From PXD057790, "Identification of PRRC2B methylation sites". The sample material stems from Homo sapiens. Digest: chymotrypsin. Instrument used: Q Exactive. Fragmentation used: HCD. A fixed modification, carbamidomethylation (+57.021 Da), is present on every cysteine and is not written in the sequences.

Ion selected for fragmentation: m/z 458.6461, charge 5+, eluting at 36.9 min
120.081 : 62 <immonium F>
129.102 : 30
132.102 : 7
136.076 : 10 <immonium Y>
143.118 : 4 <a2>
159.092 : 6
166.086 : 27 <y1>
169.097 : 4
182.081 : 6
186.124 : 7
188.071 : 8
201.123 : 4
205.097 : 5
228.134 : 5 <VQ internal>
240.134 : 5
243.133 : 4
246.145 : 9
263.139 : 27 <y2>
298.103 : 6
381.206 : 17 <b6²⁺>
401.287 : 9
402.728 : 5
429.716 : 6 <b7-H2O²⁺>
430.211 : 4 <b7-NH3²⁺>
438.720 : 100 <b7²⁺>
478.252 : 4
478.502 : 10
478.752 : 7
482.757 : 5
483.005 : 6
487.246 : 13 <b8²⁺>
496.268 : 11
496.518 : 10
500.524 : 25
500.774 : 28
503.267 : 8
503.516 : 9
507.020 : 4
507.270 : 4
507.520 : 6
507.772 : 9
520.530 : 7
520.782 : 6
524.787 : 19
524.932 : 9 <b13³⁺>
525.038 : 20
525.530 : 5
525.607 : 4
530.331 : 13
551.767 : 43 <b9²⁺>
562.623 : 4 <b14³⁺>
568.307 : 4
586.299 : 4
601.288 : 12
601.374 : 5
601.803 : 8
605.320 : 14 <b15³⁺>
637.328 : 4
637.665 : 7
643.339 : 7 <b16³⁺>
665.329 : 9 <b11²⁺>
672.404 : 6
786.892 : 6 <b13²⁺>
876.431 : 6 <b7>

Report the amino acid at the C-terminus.
Phenylalanine (F)

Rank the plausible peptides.
IGRRYDDPEVQKDIKNVPF
P(correct): 99%
Alternative assignments: n/a

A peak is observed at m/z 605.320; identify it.
m/z 605.320, ion b15³⁺, the first 15 residues (IGRRYDDPEVQKDIK), charge 3+.

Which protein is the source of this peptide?
Stress-70 protein, mitochondrial (HSPA9, P38646), residues 124 to 142.

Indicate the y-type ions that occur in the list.
y1 and y2.